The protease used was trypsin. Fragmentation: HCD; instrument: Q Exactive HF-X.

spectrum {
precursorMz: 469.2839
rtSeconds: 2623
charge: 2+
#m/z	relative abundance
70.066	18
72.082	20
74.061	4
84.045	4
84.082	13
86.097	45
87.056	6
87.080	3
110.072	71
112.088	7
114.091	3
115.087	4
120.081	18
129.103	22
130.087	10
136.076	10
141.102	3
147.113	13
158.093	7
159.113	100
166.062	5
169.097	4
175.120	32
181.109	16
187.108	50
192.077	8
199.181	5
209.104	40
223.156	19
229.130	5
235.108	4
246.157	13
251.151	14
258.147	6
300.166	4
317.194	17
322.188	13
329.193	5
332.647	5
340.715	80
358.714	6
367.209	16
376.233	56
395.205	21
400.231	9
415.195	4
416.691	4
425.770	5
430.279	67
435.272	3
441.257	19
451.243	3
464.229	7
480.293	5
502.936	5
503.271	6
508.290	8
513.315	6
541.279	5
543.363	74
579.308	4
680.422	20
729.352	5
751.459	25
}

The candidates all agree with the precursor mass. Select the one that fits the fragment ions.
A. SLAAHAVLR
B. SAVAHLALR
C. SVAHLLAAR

Chosen: C (SVAHLLAAR). Ion matches (b and y): 2 for A, 5 for B and 14 for C.

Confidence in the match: high, 99%
Labelled peaks: immonium V at 72.082, immonium L/I at 86.097, immonium H at 110.072, immonium R-NH3 at 112.088, y1-NH3 at 158.093, a2 at 159.113, b2-H2O at 169.097, y1 at 175.120, internal AH-CO at 181.109, b2 at 187.108, internal AH at 209.104, internal HL-CO at 223.156, y2-NH3 at 229.130, y2 at 246.157, internal HL at 251.151, b3 at 258.147, y3-NH3 at 300.166, y3 at 317.194, internal AHL at 322.188, y6++ at 340.715, a4 at 367.209, y7++ at 376.233, b4 at 395.205, y8++ at 425.770, y4 at 430.279, internal AHLL at 435.272, a5 at 480.293, b5 at 508.290, y5 at 543.363, y6 at 680.422, y7 at 751.459